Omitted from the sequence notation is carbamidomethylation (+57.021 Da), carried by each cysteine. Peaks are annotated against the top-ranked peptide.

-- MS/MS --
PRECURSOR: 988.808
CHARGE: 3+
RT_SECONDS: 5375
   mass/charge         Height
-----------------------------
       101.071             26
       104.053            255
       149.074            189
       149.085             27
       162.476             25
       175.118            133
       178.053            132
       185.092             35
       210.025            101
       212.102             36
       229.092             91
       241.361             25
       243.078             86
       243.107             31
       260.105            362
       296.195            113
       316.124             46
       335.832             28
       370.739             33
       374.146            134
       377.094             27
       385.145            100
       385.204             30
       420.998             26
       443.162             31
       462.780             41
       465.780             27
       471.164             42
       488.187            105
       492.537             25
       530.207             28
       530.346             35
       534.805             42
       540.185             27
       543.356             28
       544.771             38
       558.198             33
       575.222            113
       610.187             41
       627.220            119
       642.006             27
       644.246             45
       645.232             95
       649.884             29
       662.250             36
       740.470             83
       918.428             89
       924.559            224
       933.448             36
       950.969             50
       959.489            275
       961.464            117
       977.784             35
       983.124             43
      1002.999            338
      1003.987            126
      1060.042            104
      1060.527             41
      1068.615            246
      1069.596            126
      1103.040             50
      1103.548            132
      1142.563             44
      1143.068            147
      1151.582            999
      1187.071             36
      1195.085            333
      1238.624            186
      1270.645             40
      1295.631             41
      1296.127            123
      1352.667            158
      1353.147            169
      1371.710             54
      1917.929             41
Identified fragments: 101.071 -> immonium Q; 104.053 -> immonium M; 175.118 -> y1; 185.092 -> int(SP); 212.102 -> int(PN); 229.092 -> int(NN); 243.078 -> b2-NH3; 243.107 -> int(QN); 260.105 -> b2; 316.124 -> int(NNS); 370.739 -> y7++; 374.146 -> b3; 385.204 -> int(SPSI); 462.780 -> y9++; 471.164 -> b4-NH3; 488.187 -> b4; 530.346 -> y5; 534.805 -> y11++; 558.198 -> b5-NH3; 575.222 -> b5; 644.246 -> b6-H2O; 645.232 -> b6-NH3; 662.250 -> b6; 740.470 -> y7; 924.559 -> y9; 950.969 -> y19-NH3++; 959.489 -> y19++; 1002.999 -> y20++; 1068.615 -> y11; 1103.040 -> y22++; 1103.548 -> y22++ isotope; 1142.563 -> y23-H2O++; 1143.068 -> y23-NH3++; 1151.582 -> y23++; 1195.085 -> y24++; 1238.624 -> y25++; 1270.645 -> y13; 1295.631 -> y26++; 1296.127 -> y26++ isotope; 1352.667 -> y27++; 1371.710 -> y14; 1917.929 -> y19
Leading candidate: MQNNSSPSISPNTSFTSDGSPSPLGGIKR via the M+1 peak
Match confidence: 0.90
Chemical formula: C123H199N37O46S
Source protein: 5'-3' exoribonuclease 2 (XRN2, Q9H0D6)
Position in protein: 466-494

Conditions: Material from Homo sapiens was analysed. Experimental condition: material: UPS1 protein standard spike-in; dose: 600 fmol UPS1; method: Q Exactive shotgun LC-MS/MS. Digested with trypsin. Precursor fragmentation: HCD.